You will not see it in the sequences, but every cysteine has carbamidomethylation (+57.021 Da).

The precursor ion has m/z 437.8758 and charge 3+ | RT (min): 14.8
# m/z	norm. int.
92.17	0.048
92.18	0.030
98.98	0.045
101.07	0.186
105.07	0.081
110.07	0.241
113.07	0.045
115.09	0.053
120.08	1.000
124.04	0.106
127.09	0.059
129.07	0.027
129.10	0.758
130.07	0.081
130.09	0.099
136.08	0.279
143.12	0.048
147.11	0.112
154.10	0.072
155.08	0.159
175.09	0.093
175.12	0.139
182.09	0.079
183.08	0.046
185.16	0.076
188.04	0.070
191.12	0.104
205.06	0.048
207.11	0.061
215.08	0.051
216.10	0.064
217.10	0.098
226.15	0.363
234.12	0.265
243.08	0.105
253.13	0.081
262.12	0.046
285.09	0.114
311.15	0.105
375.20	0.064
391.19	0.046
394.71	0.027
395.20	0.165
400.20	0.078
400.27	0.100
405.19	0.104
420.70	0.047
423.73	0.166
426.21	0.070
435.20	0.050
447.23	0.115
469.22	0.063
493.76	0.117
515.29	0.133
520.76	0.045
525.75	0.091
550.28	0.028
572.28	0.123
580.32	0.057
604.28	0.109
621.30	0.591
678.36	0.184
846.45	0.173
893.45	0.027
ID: NFGM(+15.99)PKPEGYR
Match confidence: 99%
PTMs: oxidation on M4
Share of listed intensity explained: 39%
Cleavages seen: 6 of 10
Protein: Acetyl-coenzyme A carboxylase carboxyl transferase subunit alpha (accA, B6EJW4)
Location: 131-141
Peak annotations: {"y1": 175.12, "y3": 395.20, "y5": 621.30, "y5++": 311.15, "y6++": 375.20, "y7": 846.45, "y7++": 423.73, "y9++": 525.75, "b2": 262.12, "y9-CH4SO++": 493.76, "a2": 234.12, "imm. F": 120.08, "imm. Y": 136.08}

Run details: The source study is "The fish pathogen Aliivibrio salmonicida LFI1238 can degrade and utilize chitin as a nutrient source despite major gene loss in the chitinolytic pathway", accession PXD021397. Species of origin: Aliivibrio salmonicida LFI1238. The sample: strain: LFI1238; medium: minimal medium with 1% beta-chitin as sole carbon source; time: mid-exponential phase. Proteins were cut into peptides with trypsin. Data were collected with HCD fragmentation on Q Exactive.